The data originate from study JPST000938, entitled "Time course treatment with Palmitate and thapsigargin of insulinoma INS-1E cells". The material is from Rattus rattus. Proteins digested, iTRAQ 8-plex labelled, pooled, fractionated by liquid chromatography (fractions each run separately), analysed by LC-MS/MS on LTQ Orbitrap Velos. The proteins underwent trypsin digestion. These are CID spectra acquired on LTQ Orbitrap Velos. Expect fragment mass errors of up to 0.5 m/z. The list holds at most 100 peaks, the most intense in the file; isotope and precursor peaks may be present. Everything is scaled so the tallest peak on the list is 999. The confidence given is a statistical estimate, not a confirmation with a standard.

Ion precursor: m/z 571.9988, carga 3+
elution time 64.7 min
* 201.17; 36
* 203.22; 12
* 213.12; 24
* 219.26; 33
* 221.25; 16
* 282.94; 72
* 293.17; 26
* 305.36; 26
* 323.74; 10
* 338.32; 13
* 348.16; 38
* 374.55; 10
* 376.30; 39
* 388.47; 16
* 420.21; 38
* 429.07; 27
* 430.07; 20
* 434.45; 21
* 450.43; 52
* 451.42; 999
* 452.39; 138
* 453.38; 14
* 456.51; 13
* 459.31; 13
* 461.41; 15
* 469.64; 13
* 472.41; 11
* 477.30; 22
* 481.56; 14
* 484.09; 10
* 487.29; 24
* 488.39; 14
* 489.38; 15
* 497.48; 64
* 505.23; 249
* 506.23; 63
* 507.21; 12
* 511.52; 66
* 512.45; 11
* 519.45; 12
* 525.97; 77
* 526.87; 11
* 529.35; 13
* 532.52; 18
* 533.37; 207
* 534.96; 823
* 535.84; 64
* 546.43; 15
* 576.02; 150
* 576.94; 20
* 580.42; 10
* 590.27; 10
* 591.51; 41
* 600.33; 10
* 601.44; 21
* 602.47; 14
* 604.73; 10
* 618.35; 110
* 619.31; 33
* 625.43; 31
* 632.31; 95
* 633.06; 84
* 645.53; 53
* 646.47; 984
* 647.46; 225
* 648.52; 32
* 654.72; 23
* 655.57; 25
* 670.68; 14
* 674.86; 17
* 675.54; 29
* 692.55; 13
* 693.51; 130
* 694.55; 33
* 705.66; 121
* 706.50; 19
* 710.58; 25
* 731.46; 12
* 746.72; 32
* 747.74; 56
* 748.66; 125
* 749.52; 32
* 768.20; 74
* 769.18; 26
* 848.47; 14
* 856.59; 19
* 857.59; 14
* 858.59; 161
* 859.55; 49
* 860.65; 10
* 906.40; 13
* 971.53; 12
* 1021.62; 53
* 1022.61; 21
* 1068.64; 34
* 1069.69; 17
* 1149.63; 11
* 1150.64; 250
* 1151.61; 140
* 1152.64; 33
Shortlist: {"[iTRAQ8plex]-DILPDYELK[iTRAQ8plex]": "99%"}
PTMs: an iTRAQ 8-plex tag on the N-terminus and an iTRAQ 8-plex tag on K9 | Formula: C65[13C]14H128N16[15N]2O23 | Calculated monoisotopic mass: 1712.9810 Da | Error: -3.8 ppm | Backbone bonds with an ion: 6 of 8 | From protein: Gamma-aminobutyric acid type B receptor subunit 1 (Gabbr1, Q9Z0U4) | Residues the ladder does not order: D1-I2, P4-D5
Identified fragments: y1 at 451.42, y1 13C at 452.39, b6 2+ at 511.52, b2 at 533.37, y6 2+ at 534.96, b7 2+ at 576.02, y7 2+ at 591.51, a3 at 618.35, b8 2+ at 632.31, b3 at 646.47, b3 13C at 647.46, y3-H2O at 675.54, y3 at 693.51, y3 13C at 694.55, b5 at 858.59, b5 13C at 859.55, b6 at 1021.62, b6 13C at 1022.61, y6 at 1068.64, y6 13C at 1069.69, b7 at 1150.64, b7 13C at 1151.61